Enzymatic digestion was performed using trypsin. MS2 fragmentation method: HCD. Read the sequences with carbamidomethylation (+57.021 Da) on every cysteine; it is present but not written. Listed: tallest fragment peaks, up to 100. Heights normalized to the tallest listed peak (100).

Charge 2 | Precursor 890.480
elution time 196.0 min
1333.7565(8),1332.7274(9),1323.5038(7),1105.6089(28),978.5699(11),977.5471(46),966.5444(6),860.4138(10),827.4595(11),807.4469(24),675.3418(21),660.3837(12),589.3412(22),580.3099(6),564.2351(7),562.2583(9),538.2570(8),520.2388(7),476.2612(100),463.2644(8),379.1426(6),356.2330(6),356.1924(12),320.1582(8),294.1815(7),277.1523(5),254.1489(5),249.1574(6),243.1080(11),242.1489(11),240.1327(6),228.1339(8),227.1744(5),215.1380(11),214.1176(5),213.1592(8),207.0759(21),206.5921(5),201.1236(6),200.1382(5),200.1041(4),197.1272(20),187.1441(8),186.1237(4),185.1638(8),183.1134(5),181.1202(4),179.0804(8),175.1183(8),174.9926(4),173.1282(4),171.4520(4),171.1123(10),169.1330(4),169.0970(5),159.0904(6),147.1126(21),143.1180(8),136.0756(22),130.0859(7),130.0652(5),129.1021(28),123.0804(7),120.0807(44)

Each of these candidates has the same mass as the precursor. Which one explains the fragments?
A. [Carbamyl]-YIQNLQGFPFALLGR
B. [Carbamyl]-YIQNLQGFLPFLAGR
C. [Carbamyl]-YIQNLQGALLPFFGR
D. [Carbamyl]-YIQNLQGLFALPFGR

Option D: [Carbamyl]-YIQNLQGLFALPFGR. Per candidate, the matched b and y ions number 9 for A, 10 for B, 9 for C and 13 for D.

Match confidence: confident, 99%
Annotated peaks:
476.26  y4
977.55  y9
120.08  imm. F
1105.61  y10
807.45  y7
589.34  y5
136.08  imm. Y
675.34  b5
207.08  b1
356.19  internal IQN
660.38  y6
243.11  internal QN
242.15  internal IQ
860.41  b7
171.11  internal GL
562.26  b4
1332.73  y12
320.16  b2
179.08  a1
175.12  y1
228.13  internal NL
143.12  internal GL-CO
200.14  internal NL-CO